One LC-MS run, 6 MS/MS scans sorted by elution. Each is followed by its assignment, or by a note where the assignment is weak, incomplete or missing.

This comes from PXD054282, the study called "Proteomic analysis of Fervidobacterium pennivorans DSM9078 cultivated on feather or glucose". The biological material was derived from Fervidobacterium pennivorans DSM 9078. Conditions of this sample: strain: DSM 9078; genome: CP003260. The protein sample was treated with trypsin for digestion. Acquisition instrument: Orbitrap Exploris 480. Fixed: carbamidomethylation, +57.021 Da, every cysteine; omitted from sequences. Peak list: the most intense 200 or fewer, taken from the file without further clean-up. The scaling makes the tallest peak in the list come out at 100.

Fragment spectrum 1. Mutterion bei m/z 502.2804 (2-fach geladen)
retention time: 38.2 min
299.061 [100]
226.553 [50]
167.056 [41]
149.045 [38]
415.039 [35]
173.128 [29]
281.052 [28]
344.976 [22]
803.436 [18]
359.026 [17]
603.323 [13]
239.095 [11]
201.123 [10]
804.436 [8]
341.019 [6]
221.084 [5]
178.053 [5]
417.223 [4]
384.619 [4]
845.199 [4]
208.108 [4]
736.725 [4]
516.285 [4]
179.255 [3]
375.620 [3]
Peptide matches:
#1 SISISVARGGG (85%)
#2 something else (15%)
Peak annotations:
y5 417.223
y6 +V 516.285
y7 +S 603.323
y9 +SI 803.436
b2 +SI 201.123
a2 173.128
y9 M+1 804.436

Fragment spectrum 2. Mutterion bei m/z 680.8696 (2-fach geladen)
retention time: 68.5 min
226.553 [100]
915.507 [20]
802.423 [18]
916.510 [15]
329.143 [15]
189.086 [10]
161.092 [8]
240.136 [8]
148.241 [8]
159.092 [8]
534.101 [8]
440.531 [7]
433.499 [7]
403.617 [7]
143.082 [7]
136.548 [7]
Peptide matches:
#1 STGTVIDLENIAK (90%)
Peak annotations:
y7 802.423
y8 +I 915.507
b2 +ST 189.086
b4-H2O 329.143
a2 161.092
y8 M+1 916.510

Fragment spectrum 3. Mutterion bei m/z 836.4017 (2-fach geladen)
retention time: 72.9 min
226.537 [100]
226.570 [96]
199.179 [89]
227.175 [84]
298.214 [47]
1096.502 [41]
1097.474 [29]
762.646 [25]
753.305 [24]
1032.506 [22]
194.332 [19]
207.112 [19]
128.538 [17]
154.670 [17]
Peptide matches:
#1 ILAYDPFVKETDM(ox)N (90%)
Peak annotations:
y6 753.305
y9 +PFV 1096.502
b2 +IL 227.175
b3 +A 298.214
y9-CH4SO 1032.506
a2 199.179

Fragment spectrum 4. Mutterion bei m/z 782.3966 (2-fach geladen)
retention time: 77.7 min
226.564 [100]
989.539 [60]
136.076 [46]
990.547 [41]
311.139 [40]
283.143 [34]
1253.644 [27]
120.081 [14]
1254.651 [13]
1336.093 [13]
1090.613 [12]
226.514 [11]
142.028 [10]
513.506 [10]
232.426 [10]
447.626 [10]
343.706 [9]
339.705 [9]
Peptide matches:
#1 YFYTPDIVVYQR (60%)
#2 something else (40%)
Peak annotations:
y8 989.539
y10 +YT 1253.644
b2 +YF 311.139
a2 283.143
F immonium 120.081
Y immonium 136.076
y8 M+1 990.547
y10 M+1 1254.651

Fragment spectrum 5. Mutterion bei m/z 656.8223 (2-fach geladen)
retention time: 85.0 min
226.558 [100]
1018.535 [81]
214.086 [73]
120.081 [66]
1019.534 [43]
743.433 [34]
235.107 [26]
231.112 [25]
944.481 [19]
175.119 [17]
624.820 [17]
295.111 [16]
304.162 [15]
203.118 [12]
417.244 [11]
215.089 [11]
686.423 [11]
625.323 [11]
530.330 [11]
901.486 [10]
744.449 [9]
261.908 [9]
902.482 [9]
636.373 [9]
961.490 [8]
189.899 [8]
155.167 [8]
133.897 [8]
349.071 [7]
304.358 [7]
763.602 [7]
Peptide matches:
#1 FM(ox)SWGGTLIER (99%)
Peak annotations:
y1 +R 175.119
y2 +E 304.162
y3 +I 417.244
y4 +L 530.330
y9 1018.535
b2 +FM(ox) 295.111
b2-CH4SO 231.112
precursor-CH4SO++ 624.820
F immonium 120.081
precursor-CH4SO++ M+1 625.323
y9 M+1 1019.534

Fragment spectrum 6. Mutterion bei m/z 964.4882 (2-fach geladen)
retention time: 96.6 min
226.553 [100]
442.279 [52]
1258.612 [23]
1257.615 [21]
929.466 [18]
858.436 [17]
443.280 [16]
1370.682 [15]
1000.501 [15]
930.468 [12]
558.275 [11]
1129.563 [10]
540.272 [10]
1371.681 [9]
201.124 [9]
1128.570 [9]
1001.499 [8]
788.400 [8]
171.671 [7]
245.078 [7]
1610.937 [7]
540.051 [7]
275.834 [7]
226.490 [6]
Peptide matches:
#1 SLDQ(deam)LIEQAAAETDPAVR (85%)
#2 something else (15%)
Peak annotations:
y4 442.279
y8 858.436
y9 +A 929.466
y10 +A 1000.501
y11 +Q 1128.570
y12 +E 1257.615
y13 +I 1370.682
b2 +SL 201.124
b5 +DQ(deam)L 558.275
b5-H2O 540.272
internal DQ(deam) 245.078
y4 M+1 443.280
y9 M+1 930.468
y10 M+1 1001.499
y12 M+1 1258.612
y13 M+1 1371.681